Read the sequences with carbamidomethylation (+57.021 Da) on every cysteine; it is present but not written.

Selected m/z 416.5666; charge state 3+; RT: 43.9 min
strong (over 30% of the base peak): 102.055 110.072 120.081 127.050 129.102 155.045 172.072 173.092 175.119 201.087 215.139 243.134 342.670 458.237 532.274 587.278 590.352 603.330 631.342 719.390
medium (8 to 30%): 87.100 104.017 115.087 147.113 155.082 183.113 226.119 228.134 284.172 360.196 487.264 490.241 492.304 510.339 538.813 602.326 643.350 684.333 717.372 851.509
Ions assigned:
147.113  y1
284.172  y2
510.339  y4
851.509  y7
538.813  y9^2
172.072  b2
129.102  y1-H2O
155.045  b2-NH3
110.072  immonium H
Proposed peptide: GNPQNQVLLHK
Posterior probability: 99%
Monoisotopic mass: 1246.6782 Da; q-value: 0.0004; Protein: Inositol 1,4,5-trisphosphate-gated calcium channel ITPR2 (ITPR2, Q14571); Taxon: Homo sapiens; Measured neutral mass: 1246.678 Da

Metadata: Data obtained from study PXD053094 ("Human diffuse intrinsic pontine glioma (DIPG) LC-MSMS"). Source organism: Homo sapiens. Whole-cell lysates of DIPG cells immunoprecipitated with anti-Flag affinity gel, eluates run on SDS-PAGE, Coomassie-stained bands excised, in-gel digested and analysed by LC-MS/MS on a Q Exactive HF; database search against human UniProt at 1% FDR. Sample conditions: material: anti-Flag immunoprecipitate from whole-cell lysate; extract: Flag affinity pull-down, SDS-PAGE gel bands. Peptides were generated by digestion with trypsin. The mass spectrometer used was Q Exactive HF, with HCD as the fragmentation method.